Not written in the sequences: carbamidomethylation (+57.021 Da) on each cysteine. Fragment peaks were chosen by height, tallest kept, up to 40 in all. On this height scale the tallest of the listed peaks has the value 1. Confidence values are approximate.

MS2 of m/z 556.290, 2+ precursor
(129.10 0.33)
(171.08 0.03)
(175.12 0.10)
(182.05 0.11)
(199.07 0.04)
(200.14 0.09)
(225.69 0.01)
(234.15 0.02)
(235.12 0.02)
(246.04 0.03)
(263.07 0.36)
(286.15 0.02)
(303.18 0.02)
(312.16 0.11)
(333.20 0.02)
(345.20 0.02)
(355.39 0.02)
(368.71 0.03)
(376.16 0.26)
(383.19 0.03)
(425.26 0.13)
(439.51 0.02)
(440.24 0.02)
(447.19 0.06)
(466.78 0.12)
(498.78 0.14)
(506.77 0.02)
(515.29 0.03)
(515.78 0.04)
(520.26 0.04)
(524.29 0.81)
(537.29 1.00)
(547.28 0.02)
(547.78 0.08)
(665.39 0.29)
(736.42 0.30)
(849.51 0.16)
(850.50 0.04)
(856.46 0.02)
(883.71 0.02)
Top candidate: DM(ox)LAKPHQR
Certainty: secure, 99%
Close rivals: -
Elemental formula: C46H78N16O14S
Theoretical neutral mass: 1110.5604 Da
Explained intensity: 85%
Bonds covered: 8 of 8
From protein: Pleckstrin homology domain-containing family G member 5 (PLEKHG5, O94827)
Position in protein: 479-487
Order not shown by the fragments: none
Matched peaks:
175.12,y1
303.18,y2
440.24,y3
537.29,y4
665.39,y5
333.20,y5++
736.42,y6
368.71,y6++
849.51,y7
425.26,y7++
498.78,y8++
263.07,b2
376.16,b3
447.19,b4
286.15,y2-NH3
520.26,y4-NH3
466.78,y8-CH4SO++
199.07,b2-CH4SO
312.16,b3-CH4SO
383.19,b4-CH4SO
524.29,precursor-CH4SO++
547.28,precursor-H2O++
547.78,precursor-NH3++
200.14,AK internal
235.12,PH internal

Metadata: Sample: Homo sapiens. MS2 fragmentation method: HCD.